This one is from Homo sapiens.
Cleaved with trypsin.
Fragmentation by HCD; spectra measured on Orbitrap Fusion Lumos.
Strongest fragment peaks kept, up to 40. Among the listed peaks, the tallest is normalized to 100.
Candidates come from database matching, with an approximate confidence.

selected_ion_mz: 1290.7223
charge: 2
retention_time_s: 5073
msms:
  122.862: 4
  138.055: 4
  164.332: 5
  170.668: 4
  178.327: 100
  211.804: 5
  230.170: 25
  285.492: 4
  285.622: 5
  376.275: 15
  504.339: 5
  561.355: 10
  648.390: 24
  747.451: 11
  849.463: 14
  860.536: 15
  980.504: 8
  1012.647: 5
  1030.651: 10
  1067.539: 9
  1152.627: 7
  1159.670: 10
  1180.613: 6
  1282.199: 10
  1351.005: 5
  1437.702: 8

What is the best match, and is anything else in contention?
YVNK(tmt)DMSIQELAVLVSGQK(tmt)
Reliability: 99%

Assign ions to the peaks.
intact tag 230.17
y(4) 648.39
y(1) 376.28
y(6) 860.54
b(5) 849.46
y(5) 747.45
precursor-NH3²⁺ 1282.20
y(3) 561.36
y(8) 1030.65
y(17)²⁺ 1159.67
b(7) 1067.54
b(6) 980.50
b(10) 1437.70
a(8) 1152.63
b(8) 1180.61
y(8)-H2O 1012.65
y(2) 504.34

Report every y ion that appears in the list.
y1, y2, y3, y4, y5, y6, y8 and y17.

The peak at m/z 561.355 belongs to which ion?
m/z 561.355 is due to y(3), that is, the last 3 residues (GQK), charge 1+.